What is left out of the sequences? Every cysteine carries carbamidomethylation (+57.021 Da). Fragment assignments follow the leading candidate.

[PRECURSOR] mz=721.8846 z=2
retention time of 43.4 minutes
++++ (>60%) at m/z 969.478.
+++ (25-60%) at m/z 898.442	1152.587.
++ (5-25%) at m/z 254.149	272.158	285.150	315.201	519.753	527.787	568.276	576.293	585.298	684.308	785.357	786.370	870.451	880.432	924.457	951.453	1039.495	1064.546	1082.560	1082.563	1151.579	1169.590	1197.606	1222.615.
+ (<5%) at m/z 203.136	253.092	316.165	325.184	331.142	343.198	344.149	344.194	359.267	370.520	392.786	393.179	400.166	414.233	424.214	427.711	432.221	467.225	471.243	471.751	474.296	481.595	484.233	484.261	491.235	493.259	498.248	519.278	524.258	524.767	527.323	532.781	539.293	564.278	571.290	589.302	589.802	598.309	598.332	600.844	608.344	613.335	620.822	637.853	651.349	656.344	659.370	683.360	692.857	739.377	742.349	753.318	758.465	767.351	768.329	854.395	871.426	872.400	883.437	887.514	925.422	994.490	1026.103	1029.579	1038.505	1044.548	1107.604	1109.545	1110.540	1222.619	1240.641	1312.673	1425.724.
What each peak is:
mz,ion
203.136,y2
253.092,int. HD
254.149,int. ALS-H2O
272.158,int. ALS
343.198,y4-H2O
393.179,b7^2+
432.221,b4
467.225,int. HDTL
474.296,y5
498.248,int. NVFH
527.323,y6-H2O
532.781,b10-H2O^2+
576.293,b11-H2O^2+
585.298,b11^2+
620.822,b12^2+
656.344,b13^2+
684.308,b6
767.351,b7-H2O
768.329,b7-NH3
785.357,b7
870.451,a8
880.432,b8-H2O
898.442,b8
951.453,b9-H2O
969.478,b9
1064.546,b10-H2O
1082.563,b10
1151.579,b11-H2O
1152.587,b11-NH3
1169.590,b11
1222.619,b12-H2O
1240.641,b12
Suggested sequence: ANVFHDTLALSAAL, 0.99
PTMs: none; Error: -1.3 ppm; Matched intensity: 59%; Cleavages seen: 9 of 13; Source protein: TonB-dependent receptor (CCNA_00028, A0A0H3C5S7); Protein positions: 586-599; Cleavage: one end was not made by the enzyme; Residues whose order the peaks leave open: A1-F4, H5-D6

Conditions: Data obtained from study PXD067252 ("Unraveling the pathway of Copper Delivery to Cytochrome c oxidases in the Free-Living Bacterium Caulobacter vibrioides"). Sample species: Caulobacter vibrioides NA1000. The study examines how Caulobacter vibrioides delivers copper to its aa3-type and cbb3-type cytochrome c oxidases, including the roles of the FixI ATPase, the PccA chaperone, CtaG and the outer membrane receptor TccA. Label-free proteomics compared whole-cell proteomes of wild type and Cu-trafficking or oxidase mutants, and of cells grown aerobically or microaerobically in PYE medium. Enzyme used for proteolysis: trypsin. Instrument | timsTOF Pro.